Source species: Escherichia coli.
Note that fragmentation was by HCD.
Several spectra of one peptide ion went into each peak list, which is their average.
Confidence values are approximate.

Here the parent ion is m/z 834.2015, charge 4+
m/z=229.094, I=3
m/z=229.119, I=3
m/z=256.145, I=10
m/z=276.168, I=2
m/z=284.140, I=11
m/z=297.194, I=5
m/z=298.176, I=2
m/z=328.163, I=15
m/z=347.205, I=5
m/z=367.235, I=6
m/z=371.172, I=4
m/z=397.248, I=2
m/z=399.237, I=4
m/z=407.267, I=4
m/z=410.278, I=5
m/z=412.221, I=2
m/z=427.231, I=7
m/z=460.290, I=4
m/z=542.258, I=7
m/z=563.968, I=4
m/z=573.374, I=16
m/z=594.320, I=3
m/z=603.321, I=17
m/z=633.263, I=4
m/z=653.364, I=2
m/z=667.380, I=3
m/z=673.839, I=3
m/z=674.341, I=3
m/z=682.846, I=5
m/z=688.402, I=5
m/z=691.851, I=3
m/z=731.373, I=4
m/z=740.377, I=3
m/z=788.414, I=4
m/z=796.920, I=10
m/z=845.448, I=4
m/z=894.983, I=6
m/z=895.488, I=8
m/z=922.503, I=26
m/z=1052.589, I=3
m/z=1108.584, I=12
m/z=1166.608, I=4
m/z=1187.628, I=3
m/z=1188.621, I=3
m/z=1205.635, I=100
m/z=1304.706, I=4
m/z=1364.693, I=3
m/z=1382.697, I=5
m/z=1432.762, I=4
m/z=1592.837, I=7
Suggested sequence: VNNVDPAKLQESSPLPVLGAVPWSFDLIATR 0.99
Mods: none; Cleavages seen: 18 of 30; Protein match: Phosphate acetyltransferase (pta, P0A9M8); Taxon: Escherichia coli
Fragment assignments: 229.094 is NN internal, 229.119 is DL internal, 256.145 is PW-CO internal, 276.168 is y2, 284.140 is PW internal, 297.194 is PAK internal, 298.176 is SPL internal, 328.163 is b3, 347.205 is y3, 367.235 is PVLG internal, 371.172 is PWS internal, 399.237 is a4, 407.267 is PLPV internal, 410.278 is PAKL internal, 412.221 is DPAK internal, 427.231 is b4, 460.290 is y4, 542.258 is b5, 573.374 is y5, 594.320 is y10-H2O 2+, 603.321 is y10 2+, 633.263 is PWSFD internal, 667.380 is PAKLQE internal, 682.846 is b13-H2O 2+, 688.402 is y6, 691.851 is b13 2+, 731.373 is b14-H2O 2+, 740.377 is b14 2+, 788.414 is b15-NH3 2+, 796.920 is b15 2+, 845.448 is b16 2+, 894.983 is b17 2+, 895.488 is b17 2+ iso1, 922.503 is y8, 1108.584 is y9, 1187.628 is y10-H2O, 1188.621 is y10-H2O iso1, 1205.635 is y10, 1304.706 is y11, 1364.693 is b13-H2O, 1382.697 is b13, 1432.762 is y13, 1592.837 is b15